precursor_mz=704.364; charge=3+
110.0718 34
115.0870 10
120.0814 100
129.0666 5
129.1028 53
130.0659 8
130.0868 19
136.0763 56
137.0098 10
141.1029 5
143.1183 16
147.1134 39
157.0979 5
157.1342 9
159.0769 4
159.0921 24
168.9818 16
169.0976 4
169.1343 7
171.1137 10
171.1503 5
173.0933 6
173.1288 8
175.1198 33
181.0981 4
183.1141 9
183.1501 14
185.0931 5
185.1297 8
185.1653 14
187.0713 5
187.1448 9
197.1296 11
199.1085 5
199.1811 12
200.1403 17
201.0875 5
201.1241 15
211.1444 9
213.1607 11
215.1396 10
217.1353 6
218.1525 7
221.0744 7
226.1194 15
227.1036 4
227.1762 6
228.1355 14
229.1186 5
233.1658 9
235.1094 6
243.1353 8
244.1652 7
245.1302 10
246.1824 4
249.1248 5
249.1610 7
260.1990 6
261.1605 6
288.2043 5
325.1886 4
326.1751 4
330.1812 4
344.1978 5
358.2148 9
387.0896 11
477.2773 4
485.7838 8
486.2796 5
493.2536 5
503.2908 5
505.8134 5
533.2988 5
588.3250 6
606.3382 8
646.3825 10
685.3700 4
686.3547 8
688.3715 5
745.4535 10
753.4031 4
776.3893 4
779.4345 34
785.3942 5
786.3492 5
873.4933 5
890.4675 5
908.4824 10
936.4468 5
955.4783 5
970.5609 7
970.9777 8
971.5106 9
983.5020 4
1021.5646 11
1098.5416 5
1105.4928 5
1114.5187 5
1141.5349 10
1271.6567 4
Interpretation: NIQHLFSDADPQVLSDALK 99%
Elemental formula: C93H147N25O31; Monoisotopic mass: 2110.0695 Da; Bond coverage: 12 of 18; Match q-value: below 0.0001; Observed mass: 2110.070 Da; Residues the ladder does not order: N1-I2, Q3-H4, A9-D10, P11-Q12, S15-A17
Assigned peaks: Imm-H 110.0718, Imm-F 120.0814, y1-H2O+ 129.1028, y1-NH3+ 130.0868, y1+ 147.1134, a2+ 200.1403, b2+ 228.1355, y2+ 260.1990, int PQV 325.1886, y9-NH3++ 477.2773, y9++ 485.7838, b4+ 493.2536, y5+ 533.2988, b5-H2O+ 588.3250, b5+ 606.3382, y6+ 646.3825, y7+ 745.4535, b6+ 753.4031, b8+ 955.4783, y9+ 970.5609, b10+ 1141.5349, y12+ 1271.6567

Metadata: Digestion: trypsin. The method of fragmentation was HCD.